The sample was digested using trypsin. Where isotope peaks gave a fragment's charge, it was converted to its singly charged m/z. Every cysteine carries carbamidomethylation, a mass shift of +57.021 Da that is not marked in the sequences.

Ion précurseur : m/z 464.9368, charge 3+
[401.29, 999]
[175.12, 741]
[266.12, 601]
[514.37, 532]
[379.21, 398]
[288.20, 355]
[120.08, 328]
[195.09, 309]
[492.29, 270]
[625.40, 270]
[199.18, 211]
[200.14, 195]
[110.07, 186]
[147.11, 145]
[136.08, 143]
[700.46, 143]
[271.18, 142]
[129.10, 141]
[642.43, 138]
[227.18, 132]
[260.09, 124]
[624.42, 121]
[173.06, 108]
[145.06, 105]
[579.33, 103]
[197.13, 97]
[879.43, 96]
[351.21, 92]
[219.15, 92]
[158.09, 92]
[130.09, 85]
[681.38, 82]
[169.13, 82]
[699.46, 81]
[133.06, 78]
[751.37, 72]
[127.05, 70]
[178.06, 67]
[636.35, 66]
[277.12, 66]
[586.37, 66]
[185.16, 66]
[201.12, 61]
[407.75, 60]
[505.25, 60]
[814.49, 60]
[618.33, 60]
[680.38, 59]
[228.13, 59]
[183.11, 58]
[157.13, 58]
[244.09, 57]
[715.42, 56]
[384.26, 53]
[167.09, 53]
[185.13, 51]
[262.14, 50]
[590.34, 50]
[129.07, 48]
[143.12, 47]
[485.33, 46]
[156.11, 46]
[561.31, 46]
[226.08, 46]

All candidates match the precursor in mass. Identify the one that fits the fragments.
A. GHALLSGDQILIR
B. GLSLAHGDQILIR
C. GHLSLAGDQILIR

A: GHALLSGDQILIR.

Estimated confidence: 0.99
Fragment ions: y1 (175.12), y2 (288.20), y3 (401.29), y4 (514.37), y5 (642.43), b2 (195.09), b3 (266.12), b4 (379.21), b5 (492.29), b6 (579.33), b7 (636.35), b8 (751.37), b9 (879.43), y1-NH3 (158.09), y2-NH3 (271.18), y3-NH3 (384.26), y5-NH3 (625.40), b6-H2O (561.31), b7-H2O (618.33), a2 (167.09), a4 (351.21), internal-SG-H2O (127.05), internal-SG (145.06), internal-AL-CO (157.13), internal-GD (173.06), internal-LS-H2O (183.11), internal-AL (185.13), internal-LL-CO (199.18), internal-LS (201.12), internal-LL (227.18), internal-DQ (244.09), internal-SGD (260.09), Imm-H (110.07)